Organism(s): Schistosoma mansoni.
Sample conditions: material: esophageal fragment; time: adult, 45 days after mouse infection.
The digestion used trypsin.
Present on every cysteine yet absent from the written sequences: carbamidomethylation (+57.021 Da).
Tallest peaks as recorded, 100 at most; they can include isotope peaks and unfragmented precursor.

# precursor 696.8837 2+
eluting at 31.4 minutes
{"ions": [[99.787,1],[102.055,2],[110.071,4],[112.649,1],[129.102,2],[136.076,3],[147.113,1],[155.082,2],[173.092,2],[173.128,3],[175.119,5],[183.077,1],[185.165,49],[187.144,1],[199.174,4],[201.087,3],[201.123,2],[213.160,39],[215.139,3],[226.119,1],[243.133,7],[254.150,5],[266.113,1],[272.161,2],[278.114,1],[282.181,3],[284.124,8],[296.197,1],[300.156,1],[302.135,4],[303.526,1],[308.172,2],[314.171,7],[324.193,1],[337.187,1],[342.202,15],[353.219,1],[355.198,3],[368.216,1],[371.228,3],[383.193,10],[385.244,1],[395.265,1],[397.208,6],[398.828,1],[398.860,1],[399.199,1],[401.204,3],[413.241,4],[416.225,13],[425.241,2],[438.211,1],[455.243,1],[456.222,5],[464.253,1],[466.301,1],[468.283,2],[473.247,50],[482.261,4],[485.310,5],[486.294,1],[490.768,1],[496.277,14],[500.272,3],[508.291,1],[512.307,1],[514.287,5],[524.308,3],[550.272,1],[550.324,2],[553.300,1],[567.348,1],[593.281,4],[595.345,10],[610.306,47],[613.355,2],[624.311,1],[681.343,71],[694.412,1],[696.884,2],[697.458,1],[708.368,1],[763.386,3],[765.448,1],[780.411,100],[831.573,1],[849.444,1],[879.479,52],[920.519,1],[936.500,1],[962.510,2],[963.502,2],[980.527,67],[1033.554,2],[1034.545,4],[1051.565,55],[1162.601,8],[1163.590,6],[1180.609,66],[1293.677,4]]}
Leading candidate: VLEATVVAHGPGSR
Certainty: 99%
Mods: none
Formula: C60H101N19O19
Monoisotopic mass: 1391.7521 Da
Explained intensity: 90%
From protein: 10 kDa heat shock protein, mitochondrial (G4VML2)
Protein positions: 41-54
Annotation:
102.055 imm. E
110.071 imm. H
155.082 internal GP
173.092 internal AT
173.128 internal TV-CO
175.119 y1
183.077 internal EA-H2O
185.165 a2
201.087 internal EA
201.123 internal TV
213.160 b2
215.139 internal LE-CO
243.133 internal LE
254.150 internal ATV-H2O
272.161 internal ATV
284.124 internal EAT-H2O
302.135 internal EAT
308.172 internal VAH
314.171 internal LEA
324.193 b3-H2O
342.202 b3
371.228 internal ATVV
385.244 a4
399.199 y4-NH3
401.204 internal EATV
413.241 b4
416.225 y4
456.222 y5-NH3
473.247 y5
486.294 a5
490.768 y10++
496.277 b5-H2O
514.287 b5
593.281 y6-NH3
595.345 b6-H2O
610.306 y6
613.355 b6
681.343 y7
694.412 b7-H2O
696.884 prec++
763.386 y8-NH3
765.448 b8-H2O
780.411 y8
879.479 y9
920.519 b9
962.510 y10-H2O
980.527 y10
1033.554 y11-H2O
1034.545 y11-NH3
1051.565 y11
1162.601 y12-H2O
1163.590 y12-NH3
1180.609 y12